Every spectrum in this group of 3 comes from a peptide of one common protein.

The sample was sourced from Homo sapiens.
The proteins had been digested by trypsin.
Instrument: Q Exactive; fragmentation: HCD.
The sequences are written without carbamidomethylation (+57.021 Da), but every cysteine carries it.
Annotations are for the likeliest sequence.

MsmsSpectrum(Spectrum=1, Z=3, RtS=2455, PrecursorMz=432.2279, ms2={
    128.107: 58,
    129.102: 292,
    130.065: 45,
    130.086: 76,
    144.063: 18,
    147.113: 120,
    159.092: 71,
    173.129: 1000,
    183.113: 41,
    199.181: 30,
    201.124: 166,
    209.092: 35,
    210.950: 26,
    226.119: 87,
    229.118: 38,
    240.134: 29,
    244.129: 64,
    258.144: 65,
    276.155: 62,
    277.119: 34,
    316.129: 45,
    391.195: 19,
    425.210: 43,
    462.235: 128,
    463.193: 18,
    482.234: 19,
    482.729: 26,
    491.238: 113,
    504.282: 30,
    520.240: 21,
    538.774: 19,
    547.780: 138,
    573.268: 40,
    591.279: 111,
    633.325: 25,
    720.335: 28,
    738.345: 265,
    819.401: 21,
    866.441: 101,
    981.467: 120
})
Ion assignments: 147.11 [y1]; 276.16 [y2]; 462.24 [y3]; 591.28 [y4]; 738.35 [y5]; 866.44 [y6]; 981.47 [y7]; 491.24 [y7(2+)]; 547.78 [y8(2+)]; 201.12 [b2]; 129.10 [y1-H2O]; 130.09 [y1-NH3]; 258.14 [y2-H2O]; 573.27 [y4-H2O]; 720.34 [y5-H2O]; 425.21 [y6-NH3(2+)]; 482.23 [y7-H2O(2+)]; 482.73 [y7-NH3(2+)]; 538.77 [y8-H2O(2+)]; 183.11 [b2-H2O]; 173.13 [a2]; 229.12 [int LD]; 244.13 [int DK]; 277.12 [int FE]; 316.13 [int EW]; 391.20 [int DKF]; 504.28 [int LDKF]; 520.24 [int DKFE]; 159.09 [imm(W)]
Rank 1: SLLDKFEWEK, high

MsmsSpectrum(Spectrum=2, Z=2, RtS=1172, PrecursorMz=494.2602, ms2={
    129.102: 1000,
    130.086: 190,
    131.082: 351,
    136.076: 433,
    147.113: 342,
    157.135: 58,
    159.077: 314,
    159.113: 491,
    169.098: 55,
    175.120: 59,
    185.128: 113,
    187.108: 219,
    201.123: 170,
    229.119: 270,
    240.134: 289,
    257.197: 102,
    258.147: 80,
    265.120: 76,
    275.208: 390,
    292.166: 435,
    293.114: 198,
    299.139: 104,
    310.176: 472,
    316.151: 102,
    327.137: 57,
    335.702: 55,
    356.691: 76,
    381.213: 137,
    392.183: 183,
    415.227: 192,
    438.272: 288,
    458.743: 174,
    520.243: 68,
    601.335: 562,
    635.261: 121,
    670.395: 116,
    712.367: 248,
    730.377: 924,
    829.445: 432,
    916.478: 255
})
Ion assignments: 147.11 [y1]; 275.21 [y2]; 438.27 [y3]; 601.34 [y4]; 730.38 [y5]; 829.45 [y6]; 415.23 [y6(2+)]; 916.48 [y7]; 458.74 [y7(2+)]; 159.08 [b2]; 258.15 [b3]; 129.10 [y1-H2O]; 130.09 [y1-NH3]; 257.20 [y2-H2O]; 240.13 [b3-H2O]; 131.08 [a2]; 159.11 [int SV-CO]; 169.10 [int SV-H2O]; 187.11 [int SV]; 201.12 [int VQ[+0.9840]-CO]; 229.12 [int VQ[+0.9840]]; 265.12 [int Q[+0.9840]Y-CO]; 292.17 [int YK]; 293.11 [int Q[+0.9840]Y]; 299.14 [int YY-CO]; 316.15 [int SVQ[+0.9840]]; 327.14 [int YY]; 392.18 [int VQ[+0.9840]Y]; 136.08 [imm(Y)]
Rank 1: ASVQ[+0.9840]YYKK, high

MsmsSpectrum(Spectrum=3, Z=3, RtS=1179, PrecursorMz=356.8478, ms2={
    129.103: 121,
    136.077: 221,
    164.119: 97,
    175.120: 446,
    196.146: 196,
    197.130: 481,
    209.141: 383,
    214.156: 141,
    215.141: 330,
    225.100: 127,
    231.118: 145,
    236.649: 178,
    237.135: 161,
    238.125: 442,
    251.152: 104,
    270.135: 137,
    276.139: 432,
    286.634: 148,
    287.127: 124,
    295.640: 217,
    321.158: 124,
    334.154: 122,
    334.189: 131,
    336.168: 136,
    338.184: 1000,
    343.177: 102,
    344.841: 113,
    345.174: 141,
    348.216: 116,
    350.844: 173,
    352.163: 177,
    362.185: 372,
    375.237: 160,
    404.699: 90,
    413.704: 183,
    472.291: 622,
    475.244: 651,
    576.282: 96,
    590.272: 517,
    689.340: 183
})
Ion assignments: 175.12 [y1]; 338.18 [y2]; 475.24 [y3]; 238.13 [y3(2+)]; 590.27 [y4]; 295.64 [y4(2+)]; 689.34 [y5]; 345.17 [y5(2+)]; 413.70 [y6(2+)]; 276.14 [y6(3+)]; 321.16 [y2-NH3]; 287.13 [y4-NH3(2+)]; 362.19 [b3-H2O]; 576.28 [b5-H2O]; 215.14 [a2]; 350.84 [precursor-H2O(3+)]; 209.14 [int HV-CO]; 237.14 [int HV]; 251.15 [int LH]; 352.16 [int HVN[+0.9840]]; 136.08 [imm(Y)]
Rank 1: ELHVN[+0.9840]HYR, high

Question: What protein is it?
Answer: Lactase-like protein (LCTL, Q6UWM7).

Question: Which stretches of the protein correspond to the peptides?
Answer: ELHVNHYR (102-109), SLLDKFEWEK (456-465), ASVQYYKK (489-496).

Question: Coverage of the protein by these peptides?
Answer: A total of 26 of 567 residues (5%).